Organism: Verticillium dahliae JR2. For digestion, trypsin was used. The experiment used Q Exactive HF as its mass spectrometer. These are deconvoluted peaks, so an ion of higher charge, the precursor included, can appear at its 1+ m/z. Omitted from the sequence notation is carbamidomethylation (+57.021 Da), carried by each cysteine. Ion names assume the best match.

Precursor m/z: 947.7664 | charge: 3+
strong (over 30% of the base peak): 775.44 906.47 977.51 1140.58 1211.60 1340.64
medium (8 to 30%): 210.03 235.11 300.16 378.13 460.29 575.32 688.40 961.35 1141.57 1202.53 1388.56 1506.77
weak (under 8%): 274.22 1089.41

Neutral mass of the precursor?
2840.277 Da. Working: subtract the proton mass 1.00728 from the m/z, then multiply by 3.

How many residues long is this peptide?
The peptide has 26 residues.

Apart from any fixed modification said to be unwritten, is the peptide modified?
No, nothing to report.

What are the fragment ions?
235.11 is a2; 300.16 is int ALD; 378.13 is b3; 460.29 is y4; 575.32 is y5; 688.40 is y6; 775.44 is y7; 906.47 is y8; 961.35 is b8; 977.51 is y9; 1089.41 is b10; 1140.58 is y10; 1211.60 is y11; 1340.64 is y12; 1388.56 is b13; 1506.77 is y14-H2O

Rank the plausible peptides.
DFDPNDEQGALDAIEAYAMSIDLTAR (confident)